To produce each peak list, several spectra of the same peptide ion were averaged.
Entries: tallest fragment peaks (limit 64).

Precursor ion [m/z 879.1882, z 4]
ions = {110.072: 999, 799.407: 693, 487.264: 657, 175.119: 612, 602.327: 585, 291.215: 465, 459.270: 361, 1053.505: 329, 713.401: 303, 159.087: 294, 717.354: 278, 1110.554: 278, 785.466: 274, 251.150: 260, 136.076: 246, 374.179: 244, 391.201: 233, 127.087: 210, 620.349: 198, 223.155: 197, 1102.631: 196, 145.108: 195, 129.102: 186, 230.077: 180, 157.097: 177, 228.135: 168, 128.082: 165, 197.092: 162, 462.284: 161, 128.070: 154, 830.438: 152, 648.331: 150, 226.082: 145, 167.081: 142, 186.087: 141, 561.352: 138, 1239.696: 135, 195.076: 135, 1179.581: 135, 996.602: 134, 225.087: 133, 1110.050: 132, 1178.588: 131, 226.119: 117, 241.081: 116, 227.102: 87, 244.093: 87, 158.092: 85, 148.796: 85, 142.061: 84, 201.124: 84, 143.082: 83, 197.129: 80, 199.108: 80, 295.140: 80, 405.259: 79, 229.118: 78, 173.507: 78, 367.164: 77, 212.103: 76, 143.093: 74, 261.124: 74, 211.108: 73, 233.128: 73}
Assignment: (+144.10)-DNLPTNPYVHLFEEC(+57.02)DSVHK(+144.10)IDALQDR
Certainty: 99%
Mods: an iTRAQ 4-plex tag on the N-terminus, carbamidomethylation on C15 and an iTRAQ 4-plex tag on K20
Theoretical neutral mass: 3512.7238 Da
Order not fixed by the main ion series: D1-N2, P4-N6, P7-V9, F12-D16, S17-V18, A23-D26
What each peak is: 110.072 H immonium; 136.076 Y immonium; 145.108 cleaved tag; 158.092 y(1)-NH3; 175.119 y(1); 199.108 internal-PT; 201.124 internal-ID-CO; 212.103 internal-NP; 223.155 internal-HL-CO; 228.135 internal-NL; 229.118 internal-ID; 233.128 internal-PY-CO; 244.093 internal-QD; 251.150 internal-HL; 261.124 internal-PY; 374.179 b(2); 459.270 a(3); 487.264 b(3); 602.327 y(5); 620.349 y(9)^2+; 648.331 b(10)^2+; 713.401 y(11)^2+; 717.354 y(6); 799.407 b(6); 830.438 y(7); 1053.505 y(16)^2+; 1102.631 y(8); 1110.050 y(17)^2+; 1110.554 y(17)^2+ 13C; 1178.588 y(18)^2+; 1239.696 y(9)

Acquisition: The biological material was derived from Plasmodium falciparum. Note that fragmentation was by HCD.